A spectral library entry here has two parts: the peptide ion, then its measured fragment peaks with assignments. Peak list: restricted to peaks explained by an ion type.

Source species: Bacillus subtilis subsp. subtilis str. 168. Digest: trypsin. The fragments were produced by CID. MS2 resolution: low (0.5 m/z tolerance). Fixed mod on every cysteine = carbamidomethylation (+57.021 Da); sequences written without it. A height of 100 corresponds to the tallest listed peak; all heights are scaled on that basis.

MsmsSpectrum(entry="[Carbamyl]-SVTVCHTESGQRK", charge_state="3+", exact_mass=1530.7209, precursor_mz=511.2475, mz=[652.0, 601.4, 701.4, 468.0, 435.0, 212.1, 288.2, 412.2, 471.7, 313.2, 575.3, 413.1], y=[100, 29, 19, 10, 10, 5, 4, 4, 2, 2, 2, 1], ion=["y11²⁺", "y10²⁺", "y12²⁺", "y12³⁺", "y11³⁺", "b2-H2O", "y5²⁺", "b4-H2O", "y8²⁺", "b3-H2O", "y5", "b4-H2O isotope"])
Conf.: probable, 85%